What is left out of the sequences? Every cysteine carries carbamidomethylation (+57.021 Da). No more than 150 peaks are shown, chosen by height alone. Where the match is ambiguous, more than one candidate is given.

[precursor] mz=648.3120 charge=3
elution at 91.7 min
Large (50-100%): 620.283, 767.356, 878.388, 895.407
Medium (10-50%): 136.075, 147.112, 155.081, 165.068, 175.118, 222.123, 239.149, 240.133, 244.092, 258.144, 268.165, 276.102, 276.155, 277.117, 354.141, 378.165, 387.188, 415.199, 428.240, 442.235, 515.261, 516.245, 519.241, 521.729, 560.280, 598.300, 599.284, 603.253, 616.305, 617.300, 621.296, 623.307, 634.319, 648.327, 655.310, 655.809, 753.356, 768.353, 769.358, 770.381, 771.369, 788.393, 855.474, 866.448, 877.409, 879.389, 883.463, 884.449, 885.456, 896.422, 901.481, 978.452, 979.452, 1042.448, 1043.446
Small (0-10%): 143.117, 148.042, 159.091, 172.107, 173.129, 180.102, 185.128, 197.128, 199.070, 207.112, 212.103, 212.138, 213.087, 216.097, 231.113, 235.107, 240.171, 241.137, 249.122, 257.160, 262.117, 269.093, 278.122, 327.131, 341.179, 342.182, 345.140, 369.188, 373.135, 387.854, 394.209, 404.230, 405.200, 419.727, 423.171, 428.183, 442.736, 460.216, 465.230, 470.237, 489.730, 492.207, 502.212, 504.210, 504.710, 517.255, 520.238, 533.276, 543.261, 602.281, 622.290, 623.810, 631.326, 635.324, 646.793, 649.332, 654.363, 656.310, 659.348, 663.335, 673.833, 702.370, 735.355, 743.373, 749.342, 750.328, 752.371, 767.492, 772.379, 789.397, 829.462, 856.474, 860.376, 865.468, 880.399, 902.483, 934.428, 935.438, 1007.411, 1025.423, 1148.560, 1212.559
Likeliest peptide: QKFETPGIM[Oxidation]QFTNEEK
How sure: 99%
Molecular formula: C85H131N21O29S
Monoisotopic mass: 1941.9142 Da
Precursor error: -0.0 ppm
Share of listed intensity explained: 74%
Source protein: 2-oxoglutarate dehydrogenase complex component E1 (Ogdh, Q60597)
Residues: 236-251
Residues whose order the peaks leave open: Q1-K2
Marked peaks: 147.112 [y1], 276.155 [y2], 405.200 [y3], 519.241 [y4], 620.283 [y5], 767.356 [y6], 895.407 [y7], 1042.448 [y8], 521.729 [y8(2+)], 1212.559 [y10], 655.310 [y11(2+)], 257.160 [b2], 404.230 [b3], 533.276 [b4], 634.319 [b5], 788.393 [b7], 901.481 [b8], 258.144 [y2-H2O], 387.188 [y3-H2O], 502.212 [y4-NH3], 602.281 [y5-H2O], 603.253 [y5-NH3], 749.342 [y6-H2O], 750.328 [y6-NH3], 877.409 [y7-H2O], 878.388 [y7-NH3], 978.452 [y8-CH4SO], 1025.423 [y8-NH3], 489.730 [y8-CH4SO(2+)], 1148.560 [y10-CH4SO], 623.307 [y11-CH4SO(2+)], 239.149 [b2-H2O], 240.133 [b2-NH3], 515.261 [b4-H2O], 516.245 [b4-NH3], 616.305 [b5-H2O], 617.300 [b5-NH3], 770.381 [b7-H2O], 771.369 [b7-NH3], 883.463 [b8-H2O], 884.449 [b8-NH3], 442.235 [b8-H2O(2+)], 155.081 [PG internal], 216.097 [TN internal], 231.113 [FT-H2O internal], 244.092 [NE internal], 249.122 [FT internal], 268.165 [PGI internal], 276.102 [M[Oxidation]Q internal], 277.117 [FE internal], 327.131 [TNE-H2O internal], 345.140 [TNE internal], 373.135 [NEE internal], 378.165 [FET internal], 415.199 [PGIM[Oxidation] internal], 423.171 [M[Oxidation]QF internal], 492.207 [FTNE internal], 543.261 [PGIM[Oxidation]Q internal], 241.137 [b2-NH3 iso1], 278.122 [FE internal iso1], 442.736 [b8-H2O(2+) iso1], 623.810 [y11-CH4SO(2+) iso1], 635.324 [b5 iso1], 655.809 [y11(2+) iso1], 656.310 [y11(2+) iso2], 768.353 [y6 iso1], 769.358 [y6 iso2], 772.379 [b7-NH3 iso1], 789.397 [b7 iso1], 879.389 [y7-NH3 iso1], 880.399 [y7-NH3 iso2], 885.456 [b8-NH3 iso1], 902.483 [b8 iso1], 979.452 [y8-CH4SO iso1], 1043.446 [y8 iso1]

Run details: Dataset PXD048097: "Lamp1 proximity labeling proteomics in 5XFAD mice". The origin of the sample is Mus musculus. Proximity labeling proteomics was used to identify the proteome of plaque-associated axonal spheroids in Alzheimer's disease model mice. Brain sections from 5XFAD mice were labeled using Lamp1 as the bait and compared with a control labeling reaction. The protease here was trypsin. Instrument = Q Exactive; fragmentation = HCD.